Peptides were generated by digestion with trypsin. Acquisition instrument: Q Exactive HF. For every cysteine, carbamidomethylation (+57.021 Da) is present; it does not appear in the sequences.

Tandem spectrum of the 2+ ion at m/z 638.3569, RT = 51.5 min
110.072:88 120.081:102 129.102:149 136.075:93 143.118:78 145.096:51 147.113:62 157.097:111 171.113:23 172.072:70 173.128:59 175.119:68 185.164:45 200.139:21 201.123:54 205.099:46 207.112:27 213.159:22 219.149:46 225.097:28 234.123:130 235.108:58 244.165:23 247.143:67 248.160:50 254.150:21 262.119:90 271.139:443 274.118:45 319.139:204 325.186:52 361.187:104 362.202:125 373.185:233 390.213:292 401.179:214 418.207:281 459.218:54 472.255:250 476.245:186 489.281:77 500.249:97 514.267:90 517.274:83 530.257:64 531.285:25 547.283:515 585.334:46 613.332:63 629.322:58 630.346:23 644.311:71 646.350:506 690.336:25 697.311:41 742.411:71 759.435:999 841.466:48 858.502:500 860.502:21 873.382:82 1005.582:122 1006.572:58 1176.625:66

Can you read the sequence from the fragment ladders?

Precursor record: m/z 638.3569 | charge 2+ | neutral mass 1274.699 Da.

y series, C-terminal residue first, counted from water plus a proton (19.018):
y1 147.113: +128.095 = K
y2 248.160: +101.047 = T
y3 362.202: +114.042 = N
y4 476.245: +114.043 = N
y5 547.283: +71.038 = A
y6 646.350: +99.067 = V
y7 759.435: +113.085 = L/I
y8 858.502: +99.067 = V
y? 1176.625: +318.123 = an open gap
Final y -> MH+: 99.08 = V

b series from the N-terminal end, starting value H+ (1.007):
b? 157.097: +156.090 = a gap consistent with R, or G + V
b? 271.139: +114.042 = N
b? 418.207: +147.068 = F
b? 517.274: +99.067 = V

b 157.097 plus y 1176.625 differs from the neutral mass plus two protons by 57.01 = G

The sequence assigned to this spectrum is VGNFVLVANNTK, and its computed mass is 1274.698 Da. The ladders do not distinguish L from I.

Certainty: confident, 99%
Peaks accounted for:
| m/z | ion |
|---|---|
| 147.113 | y(1) |
| 248.160 | y(2) |
| 362.202 | y(3) |
| 476.245 | y(4) |
| 547.283 | y(5) |
| 646.350 | y(6) |
| 759.435 | y(7) |
| 858.502 | y(8) |
| 1176.625 | y(11) |
| 157.097 | b(2) |
| 271.139 | b(3) |
| 418.207 | b(4) |
| 517.274 | b(5) |
| 459.218 | y(4)-17 |
| 530.257 | y(5)-17 |
| 629.322 | y(6)-17 |
| 742.411 | y(7)-17 |
| 401.179 | b(4)-17 |
| 500.249 | b(5)-17 |
| 613.332 | b(6)-17 |
| 129.102 | a(2) |
| 390.213 | a(4) |
| 489.281 | a(5) |
| 143.118 | VA-28 internal |
| 171.113 | VA internal |
| 172.072 | GN internal |
| 185.164 | VL-28 internal |
| 213.159 | VL internal |
| 219.149 | FV-28 internal |
| 234.123 | NF-28 internal |
| 247.143 | FV internal |
| 262.119 | NF internal |
| 319.139 | GNF internal |
| 361.187 | NFV internal |
| 120.081 | imm F |